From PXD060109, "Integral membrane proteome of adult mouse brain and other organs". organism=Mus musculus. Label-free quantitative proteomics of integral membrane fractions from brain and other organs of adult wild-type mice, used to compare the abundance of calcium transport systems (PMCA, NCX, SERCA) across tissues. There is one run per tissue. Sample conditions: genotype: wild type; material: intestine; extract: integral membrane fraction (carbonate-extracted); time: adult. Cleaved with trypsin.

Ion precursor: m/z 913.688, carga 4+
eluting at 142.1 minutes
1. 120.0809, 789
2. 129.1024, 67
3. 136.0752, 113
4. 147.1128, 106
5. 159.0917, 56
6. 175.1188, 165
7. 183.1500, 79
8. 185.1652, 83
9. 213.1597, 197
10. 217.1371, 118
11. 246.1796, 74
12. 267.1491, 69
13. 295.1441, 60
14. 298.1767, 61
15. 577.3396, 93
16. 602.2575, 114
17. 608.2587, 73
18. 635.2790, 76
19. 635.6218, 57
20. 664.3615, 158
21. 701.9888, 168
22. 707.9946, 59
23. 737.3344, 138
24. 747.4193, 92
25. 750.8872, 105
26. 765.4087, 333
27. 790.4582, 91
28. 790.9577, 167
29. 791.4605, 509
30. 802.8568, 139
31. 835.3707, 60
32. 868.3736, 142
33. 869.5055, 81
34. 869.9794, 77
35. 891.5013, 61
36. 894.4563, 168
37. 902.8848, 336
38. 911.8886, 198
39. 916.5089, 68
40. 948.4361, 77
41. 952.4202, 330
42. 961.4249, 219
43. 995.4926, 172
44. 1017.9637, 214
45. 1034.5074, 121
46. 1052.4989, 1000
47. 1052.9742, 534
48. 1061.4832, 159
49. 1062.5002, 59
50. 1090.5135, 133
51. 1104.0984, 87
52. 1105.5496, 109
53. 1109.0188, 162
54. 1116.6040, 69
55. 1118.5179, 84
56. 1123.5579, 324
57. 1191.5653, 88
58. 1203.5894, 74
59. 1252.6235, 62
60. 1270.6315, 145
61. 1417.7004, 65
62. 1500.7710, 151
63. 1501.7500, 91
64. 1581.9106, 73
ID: SNQHTEFHHQNLMMSVLSLFFAGTETSSTTLR
Assignment confidence: 99%
Next best: none close
Modifications: none | Molecular formula: C158H243N45O51S2 | Theoretical neutral mass: 3650.7246 Da | Share of listed intensity explained: 69% | Backbone bonds with an ion: 18 of 31 | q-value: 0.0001 | Taxon: Mus musculus | Order not fixed by the main ion series: S1-H4, T5-Q10, N11-L12, A22-G23, S28-L31
Fragment ions:
- 175.12: y1
- 577.34: y5
- 664.36: y6
- 765.41: y7
- 894.46: y8
- 995.49: y9
- 1123.56: y11
- 1270.63: y12
- 1417.70: y13
- 1203.59: y22++
- 1062.50: y28+++
- 737.33: b12++
- 802.86: b13++
- 868.37: b14++
- 911.89: b15++
- 608.26: b15+++
- 961.42: b16++
- 1017.96: b17++
- 1061.48: b18++
- 707.99: b18+++
- 1191.57: b20++
- 1034.51: y10-H2O
- 1105.55: y11-H2O
- 1252.62: y12-H2O
- 902.88: b15-H2O++
- 952.42: b16-H2O++
- 1052.50: b18-H2O++
- 1052.97: b18-NH3++
- 1109.02: b19-H2O++
- 185.17: internal VL-CO
- 213.16: internal VL
- 267.15: internal FF-CO
- 295.14: internal FF
- 120.08: immonium F